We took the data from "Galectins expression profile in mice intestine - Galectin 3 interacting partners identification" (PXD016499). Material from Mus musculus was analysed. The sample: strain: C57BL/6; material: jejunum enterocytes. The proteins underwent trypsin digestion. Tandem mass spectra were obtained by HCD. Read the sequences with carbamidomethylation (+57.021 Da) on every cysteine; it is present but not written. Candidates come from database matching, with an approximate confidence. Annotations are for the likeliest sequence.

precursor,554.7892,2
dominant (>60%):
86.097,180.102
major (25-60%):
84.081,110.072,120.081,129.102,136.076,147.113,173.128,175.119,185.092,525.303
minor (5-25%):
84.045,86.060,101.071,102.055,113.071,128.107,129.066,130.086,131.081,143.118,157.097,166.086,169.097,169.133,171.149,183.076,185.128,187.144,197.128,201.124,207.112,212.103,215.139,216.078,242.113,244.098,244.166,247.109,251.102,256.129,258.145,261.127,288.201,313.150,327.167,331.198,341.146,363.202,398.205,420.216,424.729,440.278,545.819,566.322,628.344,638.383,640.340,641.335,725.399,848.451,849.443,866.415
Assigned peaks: y1 147.113; y3 331.198; y8 848.451; y8(2+) 424.729; b2 261.127; y1-H2O 129.102; y1-NH3 130.086; y5-H2O(2+) 258.145; b2-CH4SO 197.128; immonium K-NH3 84.081; immonium L/I 86.097; immonium F 120.081
Candidate: LM[Oxidation]PAFTTPSK
ID confidence: 0.90
Elemental formula: C50H81N11O15S; Calculated mass: 1107.5634 Da; Precursor error: +0.4 ppm; Backbone bonds with an ion: 3 of 9; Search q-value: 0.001; Source protein: Endoplasmic reticulum mannosyl-oligosaccharide 1,2-alpha-mannosidase (Man1b1, A2AJ15); Organism: Mus musculus; Order not shown by the fragments: L1-M2, P3-T7, P8-S9